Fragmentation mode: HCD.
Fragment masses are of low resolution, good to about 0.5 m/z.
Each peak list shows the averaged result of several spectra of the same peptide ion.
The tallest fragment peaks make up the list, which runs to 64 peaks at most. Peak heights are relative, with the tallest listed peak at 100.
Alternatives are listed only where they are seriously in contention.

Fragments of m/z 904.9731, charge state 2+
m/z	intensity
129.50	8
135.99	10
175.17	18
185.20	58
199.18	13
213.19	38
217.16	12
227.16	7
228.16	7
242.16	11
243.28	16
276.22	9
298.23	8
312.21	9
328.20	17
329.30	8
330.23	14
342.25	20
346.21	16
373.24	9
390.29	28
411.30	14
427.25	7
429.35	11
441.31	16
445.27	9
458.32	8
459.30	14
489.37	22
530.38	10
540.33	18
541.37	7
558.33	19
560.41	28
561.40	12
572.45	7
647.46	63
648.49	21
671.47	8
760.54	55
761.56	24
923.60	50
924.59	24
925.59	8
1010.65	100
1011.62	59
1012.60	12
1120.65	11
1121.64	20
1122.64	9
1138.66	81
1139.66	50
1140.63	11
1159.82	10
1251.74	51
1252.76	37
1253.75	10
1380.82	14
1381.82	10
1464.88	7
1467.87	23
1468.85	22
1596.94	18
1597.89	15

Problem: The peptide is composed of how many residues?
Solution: The peptide has 16 residues.

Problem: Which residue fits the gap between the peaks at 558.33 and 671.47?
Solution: It works out to 113.14, which fits leucine or isoleucine (L/I) (residue mass 113.08).

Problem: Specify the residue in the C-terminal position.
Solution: Arginine, written R.

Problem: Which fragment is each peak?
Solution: 175.17 (y1), 276.22 (y2), 390.29 (y3), 489.37 (y4), 560.41 (y5), 647.46 (y6), 760.54 (y7), 923.60 (y8), 1010.65 (y9), 1138.66 (y10), 1251.74 (y11), 1380.82 (y12), 1467.87 (y13), 1596.94 (y14), 213.19 (b2), 342.25 (b3), 429.35 (b4), 558.33 (b5), 671.47 (b6), 373.24 (y3-NH3), 1120.65 (y10-H2O), 1121.64 (y10-NH3), 411.30 (b4-H2O), 540.33 (b5-H2O), 185.20 (a2), 530.38 (a5), 561.40 (y5 13C), 648.49 (y6 13C), 761.56 (y7 13C), 924.59 (y8 13C), 1011.62 (y9 13C), 1122.64 (y10-NH3 13C), 1139.66 (y10 13C), 1252.76 (y11 13C), 1381.82 (y12 13C), 1468.85 (y13 13C), 1597.89 (y14 13C)

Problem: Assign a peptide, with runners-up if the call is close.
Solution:
1) VIESELQSYLSAVNTR	secure, 99%

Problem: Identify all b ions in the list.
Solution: b2, b3, b4, b5 and b6.

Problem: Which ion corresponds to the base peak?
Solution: You are looking at y9 at m/z 1010.65, which corresponds to the last 9 residues (SYLSAVNTR), charge 1+.

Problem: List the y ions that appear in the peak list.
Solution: y1, y2, y3, y4, y5, y6, y7, y8, y9, y10, y11, y12, y13 and y14.

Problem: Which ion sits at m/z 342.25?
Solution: The annotation at m/z 342.25 is b3, which stands for the first 3 residues (VIE), charge 1+.